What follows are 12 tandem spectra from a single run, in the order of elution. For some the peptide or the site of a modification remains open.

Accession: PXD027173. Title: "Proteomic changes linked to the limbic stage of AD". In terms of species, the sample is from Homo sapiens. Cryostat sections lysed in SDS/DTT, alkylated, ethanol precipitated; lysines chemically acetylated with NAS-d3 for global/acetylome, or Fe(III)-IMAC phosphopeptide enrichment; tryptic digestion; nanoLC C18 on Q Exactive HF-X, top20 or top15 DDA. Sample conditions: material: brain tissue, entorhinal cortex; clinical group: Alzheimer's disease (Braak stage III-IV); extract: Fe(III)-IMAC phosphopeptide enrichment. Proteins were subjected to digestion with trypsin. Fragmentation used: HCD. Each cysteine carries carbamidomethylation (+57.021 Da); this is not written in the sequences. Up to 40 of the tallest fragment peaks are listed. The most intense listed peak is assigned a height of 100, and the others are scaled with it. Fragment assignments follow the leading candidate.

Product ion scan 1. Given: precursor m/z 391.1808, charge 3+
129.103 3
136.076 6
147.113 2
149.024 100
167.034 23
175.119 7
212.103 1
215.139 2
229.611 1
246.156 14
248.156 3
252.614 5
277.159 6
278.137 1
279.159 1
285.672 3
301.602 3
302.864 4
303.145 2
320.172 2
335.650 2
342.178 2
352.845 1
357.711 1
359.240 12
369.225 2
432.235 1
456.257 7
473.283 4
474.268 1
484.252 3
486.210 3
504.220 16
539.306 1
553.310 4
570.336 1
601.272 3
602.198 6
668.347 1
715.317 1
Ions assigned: b4-H3PO4 = 504.220, y2 = 246.156, y3 = 359.240, y4-NH3 = 456.257, y1 = 175.119, b4 = 602.198, Imm-Y = 136.076, y5-NH3++ = 277.159, b4-H3PO4++ = 252.614, y4 = 473.283, y5-NH3 = 553.310, b4++ = 301.602, y5++ = 285.672, b5-H3PO4 = 601.272, b2-NH3 = 303.145, b2 = 320.172, y5 = 570.336, b6-H3PO4 = 715.317
Hits: {"YRS[Phospho]DPNLAR": "confident"}
Backbone bonds with an ion: 6 of 8

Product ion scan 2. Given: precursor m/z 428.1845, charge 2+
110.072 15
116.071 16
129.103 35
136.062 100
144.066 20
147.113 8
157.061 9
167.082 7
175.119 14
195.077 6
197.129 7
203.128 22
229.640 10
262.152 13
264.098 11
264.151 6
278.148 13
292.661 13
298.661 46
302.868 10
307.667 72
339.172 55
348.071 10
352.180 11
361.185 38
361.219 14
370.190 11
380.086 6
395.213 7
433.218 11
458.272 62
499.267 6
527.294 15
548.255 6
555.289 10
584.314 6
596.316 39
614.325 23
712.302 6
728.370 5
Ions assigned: y6-H3PO4++ = 307.667, y4 = 458.272, y6-H3PO4 = 614.325, b1 = 144.066, a1 = 116.071, y5-H3PO4 = 527.294, y3 = 361.219, y1 = 175.119, y2 = 262.152, y4++ = 229.640, y5-H3PO4++ = 264.151, b3-H2O = 380.086, y6 = 712.302
Hits: {"[Acetyl]-TSS[Phospho]PVSR": "confident"}
Backbone bonds with an ion: 5 of 6

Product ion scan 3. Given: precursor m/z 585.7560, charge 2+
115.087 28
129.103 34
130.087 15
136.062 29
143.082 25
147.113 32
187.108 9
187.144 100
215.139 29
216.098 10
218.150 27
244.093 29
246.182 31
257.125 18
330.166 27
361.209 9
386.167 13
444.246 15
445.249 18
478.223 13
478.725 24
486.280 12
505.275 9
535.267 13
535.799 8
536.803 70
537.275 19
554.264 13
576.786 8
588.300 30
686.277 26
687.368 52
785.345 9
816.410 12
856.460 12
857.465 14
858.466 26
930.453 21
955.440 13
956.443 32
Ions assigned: y7-H3PO4 = 687.368, y1-H2O = 129.103, y1 = 147.113, y2 = 246.182, y6-H3PO4 = 588.300, a2 = 115.087, y6 = 686.277, b2 = 143.082, y9-H3PO4 = 930.453, b3 = 257.125, y1-NH3 = 130.087, b4 = 386.167, y8-H3PO4 = 816.410, y7 = 785.345, y3 = 361.209
Hits: {"AANEVS[Phospho]SADVK": "leaning", "AANEVSS[Phospho]ADVK": "doubtful"}

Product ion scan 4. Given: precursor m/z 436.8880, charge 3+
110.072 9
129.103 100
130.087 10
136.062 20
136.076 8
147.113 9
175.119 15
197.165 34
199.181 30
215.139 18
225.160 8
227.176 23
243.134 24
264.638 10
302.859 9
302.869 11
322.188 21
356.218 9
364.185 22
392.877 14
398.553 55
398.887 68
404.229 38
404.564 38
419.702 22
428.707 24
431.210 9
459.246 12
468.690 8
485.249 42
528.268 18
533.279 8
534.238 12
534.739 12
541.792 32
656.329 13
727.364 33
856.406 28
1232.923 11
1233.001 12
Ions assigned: y8-H3PO4++ = 485.249, precursor-H3PO4+++ M+1 = 404.564, precursor-H3PO4+++ = 404.229, y6-H3PO4 = 727.364, y9-H3PO4++ = 541.792, y7-H3PO4 = 856.406, y7-H3PO4++ = 428.707, y6-H3PO4++ = 364.185, y2 = 322.188, y4-H3PO4 = 528.268, y1 = 175.119, y5-H3PO4 = 656.329, y3 = 459.246, y8++ M+1 = 534.739, y8++ = 534.238, y4-H3PO4++ = 264.638, Imm-H = 110.072, int LLE = 356.218, precursor-NH3+++ = 431.210, b2-NH3 = 225.160, y7-H2O++ = 468.690
Hits: {"KLLEAQS[Phospho]HFR": "confident"}
Backbone bonds with an ion: 4 of 9

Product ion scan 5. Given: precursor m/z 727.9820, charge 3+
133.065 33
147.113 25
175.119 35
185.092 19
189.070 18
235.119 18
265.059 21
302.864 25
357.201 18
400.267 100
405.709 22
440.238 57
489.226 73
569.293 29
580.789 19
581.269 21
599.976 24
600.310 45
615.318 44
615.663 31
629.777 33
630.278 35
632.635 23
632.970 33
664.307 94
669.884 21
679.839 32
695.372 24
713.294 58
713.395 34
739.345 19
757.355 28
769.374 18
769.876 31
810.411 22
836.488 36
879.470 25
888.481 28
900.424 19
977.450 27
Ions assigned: y3 = 400.267, y12-H3PO4++ = 664.307, y8++ = 489.226, y12++ = 713.294, y8-H3PO4++ = 440.238, y1 = 175.119, y6 = 713.395, y14-H3PO4++ M+1 = 769.876, int PSSSPI = 569.293, b8 = 757.355, y8 = 977.450, y8-H3PO4 = 879.470, int PS[Phospho] = 265.059, y10++ = 581.269, int PS = 185.092, b8-H2O = 739.345, y6++ = 357.201, b2 = 189.070, y14-H3PO4++ = 769.374
Hits: {"MGPSSSPIPS[Phospho]PSPS[Phospho]PTDPKR": "fairly confident", "MGPSSSPIPSPS[Phospho]PS[Phospho]PTDPKR": "doubtful"}
Backbone bonds with an ion: 7 of 19

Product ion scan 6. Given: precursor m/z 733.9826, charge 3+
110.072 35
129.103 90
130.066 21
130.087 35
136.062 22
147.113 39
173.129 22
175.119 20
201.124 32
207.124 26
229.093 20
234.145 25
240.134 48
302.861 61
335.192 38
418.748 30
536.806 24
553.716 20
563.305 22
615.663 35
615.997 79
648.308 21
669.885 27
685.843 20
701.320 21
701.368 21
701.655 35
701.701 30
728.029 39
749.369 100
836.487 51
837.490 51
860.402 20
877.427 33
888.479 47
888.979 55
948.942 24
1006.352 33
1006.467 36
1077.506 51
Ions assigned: y7 = 749.369, y1-H2O = 129.103, y10 = 1077.506, y1 = 147.113, y3 = 335.192, y9 = 1006.467, precursor-H3PO4+++ M+1 = 701.655, y1-NH3 = 130.087, y8 = 877.427, b9-H2O = 1006.352, y2 = 234.145, y5 = 563.305, precursor-H3PO4+++ = 701.320, y8-NH3 = 860.402, b2 = 229.093
Hits: {"NNEES[Phospho]PTATVAEQGEDITSK": "leaning", "NNEESPT[Phospho]ATVAEQGEDITSK": "doubtful"}

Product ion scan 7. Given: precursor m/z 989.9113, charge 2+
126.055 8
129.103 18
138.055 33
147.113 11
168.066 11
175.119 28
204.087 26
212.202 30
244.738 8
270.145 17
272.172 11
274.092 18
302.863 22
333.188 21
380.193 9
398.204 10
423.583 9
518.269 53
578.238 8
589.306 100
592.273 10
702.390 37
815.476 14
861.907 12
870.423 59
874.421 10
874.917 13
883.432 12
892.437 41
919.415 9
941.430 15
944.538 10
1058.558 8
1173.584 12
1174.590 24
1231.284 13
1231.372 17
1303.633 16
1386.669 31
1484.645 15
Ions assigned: y6 = 589.306, y5 = 518.269, y7 = 702.390, y1 = 175.119, y3 = 333.188, b3-H3PO4 = 270.145, y8 = 815.476, y11 = 1173.584, b4-H3PO4 = 398.204, y10 = 1058.558
Hits: {"TS[Phospho]VQT[Phospho]EDDQLIAGQSAR": "tentative", "T[Phospho]SVQT[Phospho]EDDQLIAGQSAR": "doubtful"}

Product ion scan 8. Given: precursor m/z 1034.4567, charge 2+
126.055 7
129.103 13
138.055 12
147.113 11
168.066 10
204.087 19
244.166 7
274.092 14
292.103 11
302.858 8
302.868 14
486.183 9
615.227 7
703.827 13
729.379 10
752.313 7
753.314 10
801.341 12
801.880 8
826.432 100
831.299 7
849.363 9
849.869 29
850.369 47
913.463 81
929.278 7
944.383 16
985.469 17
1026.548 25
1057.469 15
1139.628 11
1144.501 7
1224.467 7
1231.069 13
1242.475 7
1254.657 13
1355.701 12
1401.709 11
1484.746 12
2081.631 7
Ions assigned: y7 = 826.432, y8 = 913.463, y9 = 1026.548, precursor-H3PO4++ = 985.469, b9-H3PO4 = 944.383, b10-H3PO4 = 1057.469, y11 = 1254.657, y1-H2O = 129.103, y13 = 1484.746, y12 = 1355.701, y10 = 1139.628, y1 = 147.113, y6 = 729.379, b5-H3PO4 = 486.183, b11-H3PO4 = 1144.501, b11 = 1242.475, b11-H2O = 1224.467, b6-H3PO4 = 615.227, b8-H3PO4 = 831.299, b8 = 929.278
Hits: {"T[Phospho]ESGEETDLISPPQEEVK": "leaning", "TES[Phospho]GEETDLISPPQEEVK": "doubtful"}

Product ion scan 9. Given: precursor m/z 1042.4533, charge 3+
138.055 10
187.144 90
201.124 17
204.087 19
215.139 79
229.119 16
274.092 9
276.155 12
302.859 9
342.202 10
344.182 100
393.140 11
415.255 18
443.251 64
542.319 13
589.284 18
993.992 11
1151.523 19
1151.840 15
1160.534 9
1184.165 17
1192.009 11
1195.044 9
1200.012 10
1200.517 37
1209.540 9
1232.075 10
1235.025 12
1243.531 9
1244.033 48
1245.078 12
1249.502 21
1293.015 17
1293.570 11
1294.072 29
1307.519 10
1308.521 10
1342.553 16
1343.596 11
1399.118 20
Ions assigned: b3 = 344.182, a2 = 187.144, b2 = 215.139, b4 = 443.251, y5 = 589.284, a4 = 415.255, int VT = 201.124, int EV = 229.119, b5 = 542.319, y2 = 276.155, y10 M+1 = 1308.521, y10 = 1307.519, int LEV = 342.202, y22-H3PO4++ = 1200.012, y23-H3PO4++ = 1243.531, y10-H3PO4 = 1209.540
Hits: {"TLEVVSPSQSVTGSAGHT[Phospho]PYYQS[Phospho]PTDEK": "tentative", "TLEVVSPS[Phospho]QSVTGSAGHTPYYQS[Phospho]PTDEK": "doubtful", "TLEVVSPSQS[Phospho]VTGSAGHTPYYQS[Phospho]PTDEK": "doubtful", "TLEVVSPSQSVTGS[Phospho]AGHTPYYQS[Phospho]PTDEK": "doubtful"}

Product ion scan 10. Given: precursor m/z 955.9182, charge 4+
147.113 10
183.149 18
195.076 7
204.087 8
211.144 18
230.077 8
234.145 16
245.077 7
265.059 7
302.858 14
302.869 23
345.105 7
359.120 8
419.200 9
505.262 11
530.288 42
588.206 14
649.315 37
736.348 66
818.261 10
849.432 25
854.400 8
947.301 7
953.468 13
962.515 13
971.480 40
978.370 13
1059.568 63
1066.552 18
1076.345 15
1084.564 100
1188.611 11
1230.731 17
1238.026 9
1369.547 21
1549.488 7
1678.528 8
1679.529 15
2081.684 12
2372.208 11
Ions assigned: b11 = 1084.564, y8 = 736.348, y11 = 1059.568, y11++ = 530.288, b10 = 971.480, y7 = 649.315, y9 = 849.432, b11-H2O = 1066.552, a2 = 183.149, b2 = 211.144, y2 = 234.145, int PS[Phospho]PPE = 588.206, b10-H2O = 953.468, y10 = 962.515, y5 = 505.262, y12 = 1188.611, y1 = 147.113, b9-H2O = 854.400, int DN = 230.077, int EDN = 359.120, int PS[Phospho] = 265.059, int ED = 245.077, int DND = 345.105
Hits: {"LPQSGSQSSVIPS[Phospho]PPEDDEEEDNDEPLLSGSGDVSK": "fairly confident"}
Backbone bonds with an ion: 12 of 35

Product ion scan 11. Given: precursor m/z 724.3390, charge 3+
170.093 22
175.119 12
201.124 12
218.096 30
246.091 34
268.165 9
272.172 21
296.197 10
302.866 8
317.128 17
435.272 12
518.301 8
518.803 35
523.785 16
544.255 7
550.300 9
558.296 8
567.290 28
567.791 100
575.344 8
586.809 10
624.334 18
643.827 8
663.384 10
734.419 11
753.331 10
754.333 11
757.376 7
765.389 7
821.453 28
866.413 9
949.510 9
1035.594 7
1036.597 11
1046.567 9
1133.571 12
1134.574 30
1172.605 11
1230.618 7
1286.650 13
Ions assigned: b2 = 246.091, a2 = 218.096, y7 = 821.453, b3 = 317.128, y9++ = 523.785, y12-H3PO4 = 1286.650, int LS = 201.124, y3 = 435.272, y1 = 175.119, y6 = 734.419, y11-H3PO4 = 1172.605, y5 = 663.384, y11-H3PO4++ = 586.809, y9 = 1046.567, y4 = 550.300, y8 = 949.510, y10-H3PO4++ = 558.296, y12-H3PO4++ = 643.827, b5 = 544.255, y15-H3PO4++ = 765.389
Hits: {"NMANLSGVNGS[Phospho]PQSALDFIR": "confident"}
Backbone bonds with an ion: 11 of 19

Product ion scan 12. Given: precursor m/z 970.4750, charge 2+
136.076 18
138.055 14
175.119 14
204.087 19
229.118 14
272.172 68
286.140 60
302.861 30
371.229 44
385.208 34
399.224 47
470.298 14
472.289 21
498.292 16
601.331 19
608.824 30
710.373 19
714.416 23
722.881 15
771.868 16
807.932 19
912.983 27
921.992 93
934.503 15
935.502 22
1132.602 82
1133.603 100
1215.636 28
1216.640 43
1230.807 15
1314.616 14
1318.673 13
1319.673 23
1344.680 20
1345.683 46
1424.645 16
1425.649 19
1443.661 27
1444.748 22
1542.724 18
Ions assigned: y10 M+1 = 1133.603, y10 = 1132.602, y2 = 272.172, b3 = 286.140, b4 = 399.224, a4 = 371.229, int DGLV = 385.208, y11-H3PO4 = 1215.636, y6 = 714.416, y4 = 472.289, y12-H3PO4 = 1344.680, b7-H3PO4 = 710.373, y12-H2O M+1 = 1425.649, y5 = 601.331, Imm-Y = 136.076, y12-H2O = 1424.645, b5 = 498.292, y8 = 934.503, a5 = 470.298, b2 = 229.118, y1 = 175.119
Hits: {"LDGLVET[Phospho]PTGYIESLPR": "confident"}
Backbone bonds with an ion: 11 of 16